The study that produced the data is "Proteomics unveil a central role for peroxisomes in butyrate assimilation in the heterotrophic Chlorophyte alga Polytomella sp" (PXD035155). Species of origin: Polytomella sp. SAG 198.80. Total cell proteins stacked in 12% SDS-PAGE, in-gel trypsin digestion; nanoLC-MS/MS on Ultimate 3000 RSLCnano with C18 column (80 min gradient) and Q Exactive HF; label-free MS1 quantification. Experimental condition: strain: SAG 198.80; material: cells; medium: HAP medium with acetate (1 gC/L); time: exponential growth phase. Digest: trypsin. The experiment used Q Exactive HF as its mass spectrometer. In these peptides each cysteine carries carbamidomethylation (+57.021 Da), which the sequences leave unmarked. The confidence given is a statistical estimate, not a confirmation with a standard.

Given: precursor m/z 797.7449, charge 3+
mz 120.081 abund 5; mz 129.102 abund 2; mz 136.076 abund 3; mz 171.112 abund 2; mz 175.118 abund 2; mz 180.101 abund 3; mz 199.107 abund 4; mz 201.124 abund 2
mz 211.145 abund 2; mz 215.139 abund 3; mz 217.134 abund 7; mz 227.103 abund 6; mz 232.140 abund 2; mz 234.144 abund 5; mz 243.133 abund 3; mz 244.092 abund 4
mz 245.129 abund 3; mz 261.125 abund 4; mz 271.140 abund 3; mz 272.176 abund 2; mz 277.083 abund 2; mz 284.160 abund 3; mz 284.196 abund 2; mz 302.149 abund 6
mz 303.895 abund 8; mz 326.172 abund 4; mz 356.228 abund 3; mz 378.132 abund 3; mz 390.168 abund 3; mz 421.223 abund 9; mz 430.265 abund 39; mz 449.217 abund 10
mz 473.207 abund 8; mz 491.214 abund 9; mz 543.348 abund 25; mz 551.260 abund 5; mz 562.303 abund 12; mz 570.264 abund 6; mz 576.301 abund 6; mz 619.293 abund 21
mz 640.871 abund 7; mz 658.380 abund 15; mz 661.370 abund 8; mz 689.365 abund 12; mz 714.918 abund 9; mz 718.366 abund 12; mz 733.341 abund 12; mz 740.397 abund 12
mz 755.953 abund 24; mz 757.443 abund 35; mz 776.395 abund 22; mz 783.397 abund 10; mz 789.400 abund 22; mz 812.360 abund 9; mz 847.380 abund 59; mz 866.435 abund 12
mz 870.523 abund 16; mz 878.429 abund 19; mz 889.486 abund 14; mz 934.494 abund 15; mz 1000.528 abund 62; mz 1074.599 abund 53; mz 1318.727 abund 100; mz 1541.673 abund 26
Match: IM[Oxidation]ETLENPEPFGFIVDLPVSK [99%]
Calculated mass: 2390.2080 Da
Error: +2.1 ppm
Explained intensity: 50%
Bond coverage: 12 of 20
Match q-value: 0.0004
Neutral mass: 2390.213 Da
Peak identities: {"F immonium": 120.081, "y1-H2O": 129.102, "internal PE-CO": 199.107, "internal TL": 215.139, "internal PF-CO": 217.134, "internal PE": 227.103, "y2": 234.144, "internal LE": 243.133, "internal EN": 244.092, "internal PF": 245.129, "b2": 261.125, "y5(2+)": 272.176, "internal M[Oxidation]E": 277.083, "internal PVS": 284.160, "internal PFG": 302.149, "b3-CH4SO": 326.172, "internal M[Oxidation]ET": 378.132, "b3": 390.168, "y4": 430.265, "internal PFGF": 449.217, "b4-H2O": 473.207, "b4": 491.214, "y5": 543.348, "internal PFGFI": 562.303, "y6": 658.380, "internal PFGFIV": 661.370, "b6": 733.341, "y7": 757.443, "b7": 847.380, "y8": 870.523, "y12": 1318.727}